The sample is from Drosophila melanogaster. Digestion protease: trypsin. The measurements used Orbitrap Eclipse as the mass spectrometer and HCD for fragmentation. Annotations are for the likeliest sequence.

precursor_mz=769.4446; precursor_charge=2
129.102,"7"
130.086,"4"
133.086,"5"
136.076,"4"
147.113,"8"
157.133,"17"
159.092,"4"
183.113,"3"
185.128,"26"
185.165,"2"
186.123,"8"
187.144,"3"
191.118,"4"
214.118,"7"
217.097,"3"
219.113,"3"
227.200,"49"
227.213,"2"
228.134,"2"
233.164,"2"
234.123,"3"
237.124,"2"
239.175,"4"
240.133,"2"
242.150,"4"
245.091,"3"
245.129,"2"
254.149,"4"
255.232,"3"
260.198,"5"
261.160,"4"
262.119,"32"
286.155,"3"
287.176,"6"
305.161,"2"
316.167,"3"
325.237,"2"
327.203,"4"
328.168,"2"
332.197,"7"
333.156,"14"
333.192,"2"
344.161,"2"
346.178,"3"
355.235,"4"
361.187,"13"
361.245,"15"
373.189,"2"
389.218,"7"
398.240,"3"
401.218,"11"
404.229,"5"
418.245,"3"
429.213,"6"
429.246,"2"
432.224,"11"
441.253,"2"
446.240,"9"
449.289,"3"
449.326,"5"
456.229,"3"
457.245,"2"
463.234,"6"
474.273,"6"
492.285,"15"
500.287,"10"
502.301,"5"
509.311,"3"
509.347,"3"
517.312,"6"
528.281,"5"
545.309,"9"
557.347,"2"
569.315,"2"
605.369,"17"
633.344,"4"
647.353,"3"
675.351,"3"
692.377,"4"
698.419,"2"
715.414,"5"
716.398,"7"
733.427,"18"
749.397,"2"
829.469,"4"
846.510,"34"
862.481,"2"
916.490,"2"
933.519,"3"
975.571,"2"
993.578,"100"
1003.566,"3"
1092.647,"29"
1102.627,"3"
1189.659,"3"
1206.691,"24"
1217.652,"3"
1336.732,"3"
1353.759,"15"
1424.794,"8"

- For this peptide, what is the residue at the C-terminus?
  Residue: lysine (K).

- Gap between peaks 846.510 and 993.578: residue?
  Spacing 147.068 -> phenylalanine (F), residue mass 147.068.

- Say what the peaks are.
  y1	147.113
y2	260.198
y3	361.245
y4	492.285
y5	605.369
y6	733.427
y7	846.510
y8	993.578
y9	1092.647
y10	1206.691
y11	1353.759
y12	1424.794
b2	185.128
b3	332.197
b4	446.240
b5	545.309
b6	692.377
b8	933.519
y1-H2O	129.102
y1-NH3	130.086
y4-H2O	474.273
y6-H2O	715.414
y6-NH3	716.398
y8-H2O	975.571
y10-NH3	1189.659
y11-NH3	1336.732
b4-NH3	429.213
b5-NH3	528.281
b6-NH3	675.351
b8-NH3	916.490
a2	157.133
a4	418.245
a5	517.312
int NV-CO	186.123
int AF-CO	191.118
int NV	214.118
int AF	219.113
int FL-CO	233.164
int FN-CO	234.123
int LQ	242.150
int LM	245.129
int FL	261.160
int FN	262.119
int LMT-H2O	328.168
int AFN	333.156
int LMT	346.178
int LQL	355.235
int FNV	361.187
int QLM	373.189
int FLQ	389.218
int AFNV	432.224
int FLQL	502.301

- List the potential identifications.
  * IAFNVFLQLMTIK, almost certain

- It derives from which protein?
  RE19335p (CG17493, Q8SXJ8), residues 187 to 199 (other genes whose proteins hold it: 1).